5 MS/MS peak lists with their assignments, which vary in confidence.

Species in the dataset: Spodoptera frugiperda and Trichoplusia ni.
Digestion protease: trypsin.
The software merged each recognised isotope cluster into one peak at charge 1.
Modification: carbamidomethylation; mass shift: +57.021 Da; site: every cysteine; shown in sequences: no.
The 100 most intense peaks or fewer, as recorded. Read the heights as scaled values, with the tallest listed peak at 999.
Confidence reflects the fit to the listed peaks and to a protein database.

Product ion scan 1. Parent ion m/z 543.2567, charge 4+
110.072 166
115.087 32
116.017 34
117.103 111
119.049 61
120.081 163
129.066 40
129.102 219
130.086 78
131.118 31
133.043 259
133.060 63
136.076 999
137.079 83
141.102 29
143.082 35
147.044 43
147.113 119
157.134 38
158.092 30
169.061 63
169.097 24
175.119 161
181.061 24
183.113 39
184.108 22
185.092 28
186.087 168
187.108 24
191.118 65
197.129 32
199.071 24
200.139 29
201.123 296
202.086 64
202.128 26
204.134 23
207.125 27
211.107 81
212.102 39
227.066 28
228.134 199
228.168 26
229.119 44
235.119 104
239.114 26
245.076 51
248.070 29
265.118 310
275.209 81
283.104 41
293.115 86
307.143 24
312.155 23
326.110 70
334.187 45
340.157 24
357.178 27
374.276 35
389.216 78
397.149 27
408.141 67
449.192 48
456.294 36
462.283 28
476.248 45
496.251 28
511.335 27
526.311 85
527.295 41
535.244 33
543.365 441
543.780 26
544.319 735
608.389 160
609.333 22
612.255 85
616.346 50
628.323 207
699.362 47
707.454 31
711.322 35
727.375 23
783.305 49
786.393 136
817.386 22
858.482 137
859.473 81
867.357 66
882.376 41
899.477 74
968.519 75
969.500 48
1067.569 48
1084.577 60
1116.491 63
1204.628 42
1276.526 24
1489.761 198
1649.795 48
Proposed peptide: no reliable match

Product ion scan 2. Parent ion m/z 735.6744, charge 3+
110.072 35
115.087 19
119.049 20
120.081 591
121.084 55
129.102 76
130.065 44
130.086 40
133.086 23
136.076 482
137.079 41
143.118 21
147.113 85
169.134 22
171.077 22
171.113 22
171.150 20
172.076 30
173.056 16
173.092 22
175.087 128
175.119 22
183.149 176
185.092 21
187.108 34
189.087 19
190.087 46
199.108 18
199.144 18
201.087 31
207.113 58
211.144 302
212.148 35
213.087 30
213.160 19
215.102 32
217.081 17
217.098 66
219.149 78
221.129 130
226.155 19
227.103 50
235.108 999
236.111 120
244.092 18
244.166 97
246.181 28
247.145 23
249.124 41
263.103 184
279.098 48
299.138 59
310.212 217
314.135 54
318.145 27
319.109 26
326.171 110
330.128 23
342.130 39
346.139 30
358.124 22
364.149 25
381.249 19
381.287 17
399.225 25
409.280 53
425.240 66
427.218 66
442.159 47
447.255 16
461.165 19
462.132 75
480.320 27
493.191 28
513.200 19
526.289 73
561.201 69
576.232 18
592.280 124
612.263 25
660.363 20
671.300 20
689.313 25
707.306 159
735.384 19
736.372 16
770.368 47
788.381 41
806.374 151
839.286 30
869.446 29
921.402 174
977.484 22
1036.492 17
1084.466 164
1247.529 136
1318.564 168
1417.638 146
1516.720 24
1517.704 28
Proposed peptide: unassigned

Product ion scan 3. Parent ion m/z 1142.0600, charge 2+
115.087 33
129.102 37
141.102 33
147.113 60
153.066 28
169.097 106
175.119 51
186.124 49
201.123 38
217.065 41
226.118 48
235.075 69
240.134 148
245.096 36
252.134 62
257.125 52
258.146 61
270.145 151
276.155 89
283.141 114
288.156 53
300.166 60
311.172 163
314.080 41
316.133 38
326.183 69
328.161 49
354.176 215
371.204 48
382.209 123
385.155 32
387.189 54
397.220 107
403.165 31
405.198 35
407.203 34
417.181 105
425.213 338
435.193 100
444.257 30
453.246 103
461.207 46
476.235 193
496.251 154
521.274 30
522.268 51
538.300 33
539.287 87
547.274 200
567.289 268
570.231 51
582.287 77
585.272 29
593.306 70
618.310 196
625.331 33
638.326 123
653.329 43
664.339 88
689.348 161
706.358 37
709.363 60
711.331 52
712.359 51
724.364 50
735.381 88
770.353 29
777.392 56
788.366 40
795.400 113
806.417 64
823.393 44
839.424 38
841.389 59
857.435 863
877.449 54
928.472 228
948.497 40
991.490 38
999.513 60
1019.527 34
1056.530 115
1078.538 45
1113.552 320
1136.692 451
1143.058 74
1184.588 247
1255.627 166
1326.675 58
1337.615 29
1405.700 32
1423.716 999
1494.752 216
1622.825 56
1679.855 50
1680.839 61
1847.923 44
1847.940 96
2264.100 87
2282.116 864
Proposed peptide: no peptide assigned

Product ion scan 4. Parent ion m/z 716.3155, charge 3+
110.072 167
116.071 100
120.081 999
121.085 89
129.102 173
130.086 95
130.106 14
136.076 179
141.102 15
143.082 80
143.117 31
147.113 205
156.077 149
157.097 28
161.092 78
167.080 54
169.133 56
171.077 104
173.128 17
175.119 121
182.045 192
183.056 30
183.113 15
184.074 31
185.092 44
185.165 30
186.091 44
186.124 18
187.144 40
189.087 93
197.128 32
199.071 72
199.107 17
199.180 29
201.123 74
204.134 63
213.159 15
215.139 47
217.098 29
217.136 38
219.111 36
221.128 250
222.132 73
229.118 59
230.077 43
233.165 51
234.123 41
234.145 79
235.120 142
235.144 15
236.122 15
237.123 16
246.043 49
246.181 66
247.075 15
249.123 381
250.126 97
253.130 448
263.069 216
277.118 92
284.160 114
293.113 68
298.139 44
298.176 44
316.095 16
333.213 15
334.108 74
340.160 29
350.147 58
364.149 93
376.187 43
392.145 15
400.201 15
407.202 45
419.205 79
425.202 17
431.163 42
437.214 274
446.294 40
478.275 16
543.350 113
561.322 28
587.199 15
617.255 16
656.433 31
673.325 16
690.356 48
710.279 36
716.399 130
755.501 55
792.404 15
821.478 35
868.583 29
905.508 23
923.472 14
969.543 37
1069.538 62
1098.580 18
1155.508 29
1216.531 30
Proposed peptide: unassigned

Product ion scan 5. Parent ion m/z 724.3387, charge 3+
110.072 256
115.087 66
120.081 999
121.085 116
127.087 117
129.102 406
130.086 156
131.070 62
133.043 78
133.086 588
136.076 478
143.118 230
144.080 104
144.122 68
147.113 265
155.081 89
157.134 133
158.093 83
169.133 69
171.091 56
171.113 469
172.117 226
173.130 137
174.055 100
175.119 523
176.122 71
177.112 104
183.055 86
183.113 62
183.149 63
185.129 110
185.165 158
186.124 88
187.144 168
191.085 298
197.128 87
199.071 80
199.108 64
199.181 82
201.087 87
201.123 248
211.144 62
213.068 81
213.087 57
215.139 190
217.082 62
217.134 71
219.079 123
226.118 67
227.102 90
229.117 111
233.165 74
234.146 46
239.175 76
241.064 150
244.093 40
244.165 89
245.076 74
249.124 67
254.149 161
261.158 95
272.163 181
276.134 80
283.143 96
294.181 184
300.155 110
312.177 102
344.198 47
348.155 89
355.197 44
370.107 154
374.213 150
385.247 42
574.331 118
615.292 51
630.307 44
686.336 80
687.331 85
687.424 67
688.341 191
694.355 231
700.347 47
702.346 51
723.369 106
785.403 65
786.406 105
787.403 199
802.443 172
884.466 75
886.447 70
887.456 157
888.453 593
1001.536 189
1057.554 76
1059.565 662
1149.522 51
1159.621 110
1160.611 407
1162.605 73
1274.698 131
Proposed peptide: no reliable match